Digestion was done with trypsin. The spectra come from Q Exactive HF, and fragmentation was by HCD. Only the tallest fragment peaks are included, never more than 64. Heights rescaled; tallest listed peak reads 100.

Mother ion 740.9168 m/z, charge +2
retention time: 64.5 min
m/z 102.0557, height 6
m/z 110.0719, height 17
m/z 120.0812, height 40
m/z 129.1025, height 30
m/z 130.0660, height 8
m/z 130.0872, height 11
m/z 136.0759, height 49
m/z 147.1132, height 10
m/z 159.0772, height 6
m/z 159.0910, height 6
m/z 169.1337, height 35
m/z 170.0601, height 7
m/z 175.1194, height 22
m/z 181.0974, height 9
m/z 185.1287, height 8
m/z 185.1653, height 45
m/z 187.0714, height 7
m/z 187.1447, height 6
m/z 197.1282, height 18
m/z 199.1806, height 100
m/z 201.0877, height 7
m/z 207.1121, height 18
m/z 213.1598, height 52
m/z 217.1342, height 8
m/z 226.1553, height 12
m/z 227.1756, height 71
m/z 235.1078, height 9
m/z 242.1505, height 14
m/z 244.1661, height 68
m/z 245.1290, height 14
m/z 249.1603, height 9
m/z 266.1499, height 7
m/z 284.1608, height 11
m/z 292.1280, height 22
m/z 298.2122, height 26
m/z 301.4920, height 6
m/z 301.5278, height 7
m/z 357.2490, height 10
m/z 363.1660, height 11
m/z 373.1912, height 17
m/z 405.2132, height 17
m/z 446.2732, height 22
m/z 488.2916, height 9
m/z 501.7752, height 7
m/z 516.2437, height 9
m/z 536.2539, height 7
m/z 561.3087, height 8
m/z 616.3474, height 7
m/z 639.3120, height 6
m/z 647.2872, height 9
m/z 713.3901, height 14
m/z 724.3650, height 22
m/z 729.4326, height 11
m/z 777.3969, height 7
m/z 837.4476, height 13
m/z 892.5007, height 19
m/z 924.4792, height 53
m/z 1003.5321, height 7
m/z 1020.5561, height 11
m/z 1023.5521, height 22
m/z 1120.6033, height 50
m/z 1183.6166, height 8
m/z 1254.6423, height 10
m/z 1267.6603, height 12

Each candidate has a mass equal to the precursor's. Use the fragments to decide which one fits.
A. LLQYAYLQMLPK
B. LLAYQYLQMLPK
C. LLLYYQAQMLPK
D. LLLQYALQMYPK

Candidate B, LLAYQYLQMLPK.

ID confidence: 99%
Peaks accounted for: y(1)-18 (129.1025) | y(1)-17 (130.0872) | Y immonium (136.0759) | y(1) (147.1132) | a(2) (199.1806) | y(2)-18 (226.1553) | b(2) (227.1756) | y(2) (244.1661) | b(3) (298.2122) | y(3) (357.2490) | internal-AYQ (363.1660) | internal-LQM (373.1912) | internal-QYL (405.2132) | y(4) (488.2916) | internal-YLQM (536.2539) | y(5) (616.3474) | y(6) (729.4326) | y(7) (892.5007) | y(8)-17 (1003.5321) | y(8) (1020.5561) | y(9) (1183.6166) | y(10) (1254.6423)